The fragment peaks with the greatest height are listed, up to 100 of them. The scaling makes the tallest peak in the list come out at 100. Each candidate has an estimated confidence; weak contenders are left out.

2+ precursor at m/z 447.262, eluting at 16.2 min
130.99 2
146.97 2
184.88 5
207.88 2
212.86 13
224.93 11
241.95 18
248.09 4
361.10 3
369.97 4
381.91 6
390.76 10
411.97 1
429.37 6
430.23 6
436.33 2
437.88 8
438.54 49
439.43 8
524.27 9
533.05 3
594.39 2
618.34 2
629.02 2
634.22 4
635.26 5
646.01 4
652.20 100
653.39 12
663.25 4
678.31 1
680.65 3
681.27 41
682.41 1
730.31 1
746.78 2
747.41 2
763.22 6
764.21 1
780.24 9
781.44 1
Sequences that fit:
1) LQQYLTK 90%
Species: Akkermansia muciniphila; Neutral mass: 892.509 Da; Order not fixed by the main ion series: none
Matched peaks:
- y5, 652.20
- precursor-H2O^2, 438.54
- b2, 241.95
- y5 iso1, 653.39
- b2-NH3, 224.93
- y6^2, 390.76
- y4, 524.27
- y6, 780.24
- y6-NH3, 763.22
- y5-NH3, 635.26
- b5, 646.01
- y2, 248.09
- y5-H2O, 634.22
- b3, 369.97
- b4, 533.05
- y3, 361.10
- b5-NH3, 629.02
- y1, 146.97
- y6-NH3 iso1, 764.21

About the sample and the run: The specimen is from Akkermansia muciniphila ATCC BAA-835. Sample conditions: strain: Muc T (ATCC BAA-835); material: cells; genotype: wild type; medium: basal medium with 0.5% purified mucin; time: 15 h. The proteins had been digested by trypsin. Mass spectrometer LTQ Orbitrap, fragmentation CID. Fragments were measured at unit resolution, so match them within 0.5 m/z.